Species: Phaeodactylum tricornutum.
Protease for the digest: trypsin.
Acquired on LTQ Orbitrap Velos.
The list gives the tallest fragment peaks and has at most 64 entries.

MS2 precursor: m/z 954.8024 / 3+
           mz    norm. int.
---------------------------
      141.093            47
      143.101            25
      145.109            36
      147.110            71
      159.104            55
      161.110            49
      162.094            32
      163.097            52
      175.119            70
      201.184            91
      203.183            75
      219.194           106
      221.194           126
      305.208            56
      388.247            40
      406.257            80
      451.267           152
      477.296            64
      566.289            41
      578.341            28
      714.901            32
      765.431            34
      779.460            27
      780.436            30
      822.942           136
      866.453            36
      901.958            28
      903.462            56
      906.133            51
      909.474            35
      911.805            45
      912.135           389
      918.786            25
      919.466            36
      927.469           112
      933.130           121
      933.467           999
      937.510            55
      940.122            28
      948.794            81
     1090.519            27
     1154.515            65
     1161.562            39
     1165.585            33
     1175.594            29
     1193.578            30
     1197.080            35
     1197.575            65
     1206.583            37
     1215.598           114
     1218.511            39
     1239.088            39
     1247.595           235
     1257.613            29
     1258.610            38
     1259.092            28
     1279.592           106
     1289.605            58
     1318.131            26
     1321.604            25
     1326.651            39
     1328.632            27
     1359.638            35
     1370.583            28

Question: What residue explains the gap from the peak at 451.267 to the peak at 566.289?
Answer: The gap comes to 115.022. The residue that fits is aspartate (D), residue mass 115.027.

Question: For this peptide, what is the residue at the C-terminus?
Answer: R, arginine.

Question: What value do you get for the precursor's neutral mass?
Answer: Mass (neutral) 2861.385 Da, computed as (m/z − 1.00728) × 3.

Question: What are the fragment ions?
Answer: y1+ = 175.119, y3+ = 451.267, y4+ = 566.289, y10+ = 1218.511, y18++ = 1193.578, b1+ = 406.257, b2+ = 477.296, b3+ = 578.341, b5+ = 780.436, b6+ = 909.474, b8++ = 714.901, b9++ = 765.431, b10++ = 822.942, b11++ = 866.453, b13++ = 937.510, b17++ = 1206.583, y10-CH4SO+ = 1154.515, y12-CH4SO+ = 1370.583, b17-H2O++ = 1197.575, b18-NH3++ = 1279.592, parent-CH4SO+++ = 933.467, parent-H2O+++ = 948.794

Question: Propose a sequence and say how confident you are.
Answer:
  [iTRAQ8plex]-TATTTESK[iTRAQ8plex]TDSAAM[Oxidation]M[Oxidation]EDYLR, 99%

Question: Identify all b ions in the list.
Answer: b1, b2, b3, b5, b6, b8, b9, b10, b11, b13 and b17.

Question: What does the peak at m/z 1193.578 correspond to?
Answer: What appears at m/z 1193.578 is y18++, namely the last 18 residues (TTTESKTDSAAMMEDYLR), charge 2+.

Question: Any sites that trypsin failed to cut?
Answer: Missed sites: 1, after K8.